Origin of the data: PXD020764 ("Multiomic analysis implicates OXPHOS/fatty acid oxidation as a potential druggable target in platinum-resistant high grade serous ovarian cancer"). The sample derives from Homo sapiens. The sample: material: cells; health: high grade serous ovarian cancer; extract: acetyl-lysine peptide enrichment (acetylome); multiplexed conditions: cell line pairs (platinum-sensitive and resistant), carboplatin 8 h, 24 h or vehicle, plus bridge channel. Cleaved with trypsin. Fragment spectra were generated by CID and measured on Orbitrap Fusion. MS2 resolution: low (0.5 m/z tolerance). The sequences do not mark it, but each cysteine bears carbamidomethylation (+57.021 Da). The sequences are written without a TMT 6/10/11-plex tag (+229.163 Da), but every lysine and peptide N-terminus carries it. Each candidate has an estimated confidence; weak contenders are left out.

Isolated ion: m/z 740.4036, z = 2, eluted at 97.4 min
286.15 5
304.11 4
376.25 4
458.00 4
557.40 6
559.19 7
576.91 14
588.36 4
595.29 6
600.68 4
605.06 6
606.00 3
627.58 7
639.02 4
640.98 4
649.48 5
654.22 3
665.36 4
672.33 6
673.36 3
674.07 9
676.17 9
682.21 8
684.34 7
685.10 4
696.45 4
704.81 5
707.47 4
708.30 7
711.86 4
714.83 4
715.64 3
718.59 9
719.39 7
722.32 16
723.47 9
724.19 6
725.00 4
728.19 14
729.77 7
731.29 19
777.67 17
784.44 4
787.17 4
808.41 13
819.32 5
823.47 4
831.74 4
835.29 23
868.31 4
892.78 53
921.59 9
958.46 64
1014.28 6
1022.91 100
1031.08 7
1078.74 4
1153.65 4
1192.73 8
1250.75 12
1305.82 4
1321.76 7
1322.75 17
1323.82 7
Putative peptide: PMTLGYWNIR
Confidence: very high
PTMs: only the fixed ones
Elemental formula: C66[13C]4H107N16[15N]O16S
Theoretical neutral mass: 1478.7907 Da
Backbone bonds with an ion: 9 of 9
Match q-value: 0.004
Source protein: Glutathione S-transferase Mu 2 (GSTM2, P28161)
Position in protein: 2-11
Residues whose order the peaks leave open: none
Marked peaks:
| m/z | ion |
|---|---|
| 588.36 | y4 |
| 376.25 | y5²⁺ +Y |
| 808.41 | y6 +G |
| 921.59 | y7 +L |
| 1022.91 | y8 +T |
| 1153.65 | y9 +M |
| 892.78 | b6 |
| 1078.74 | b7 +W |
| 1192.73 | b8 +N |
| 1305.82 | b9 +I |
| 731.29 | precursor-H2O²⁺ |